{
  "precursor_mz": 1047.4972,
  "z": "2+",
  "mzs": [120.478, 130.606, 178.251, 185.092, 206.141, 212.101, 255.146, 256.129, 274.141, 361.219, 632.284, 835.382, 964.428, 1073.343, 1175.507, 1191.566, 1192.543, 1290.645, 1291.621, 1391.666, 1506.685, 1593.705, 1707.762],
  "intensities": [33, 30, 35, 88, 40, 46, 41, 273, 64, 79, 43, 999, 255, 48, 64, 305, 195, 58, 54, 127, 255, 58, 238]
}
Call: TTAINSDTVNLEPMMDVSR
Confidence: secure
Mods: none
Monoisotopic mass: 2092.9769 Da
Bonds covered: 9 of 18
Source protein: Tubulin polyglutamylase TTLL4-like isoform X3 (LOC113499469, A0A7E5W549)
Protein's organism: Trichoplusia ni
Residues the ladder does not order: T1-A3, T8-V9, N10-L11, P13-D16, V17-R19
Labelled peaks:
m/z 361.22: y3 +VSR
m/z 835.38: y7
m/z 964.43: y8 +E
m/z 1191.57: y10 +NL
m/z 1391.67: y12 +TV
m/z 1506.69: y13 +D
m/z 1593.71: y14 +S
m/z 1707.76: y15 +N
m/z 274.14: b3 +TTA
m/z 185.09: b2-H2O
m/z 256.13: b3-H2O

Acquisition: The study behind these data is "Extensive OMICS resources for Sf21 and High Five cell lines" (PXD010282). The study covers Spodoptera frugiperda and Trichoplusia ni. Sample details: strain: High Five; material: cells; extract: tryptic peptides, high pH reversed-phase prefractionated; method: MaxQuant Andromeda peak list, HCD FTMS. Digestion of the proteins employed trypsin. Where isotope peaks gave a fragment's charge, it was converted to its singly charged m/z.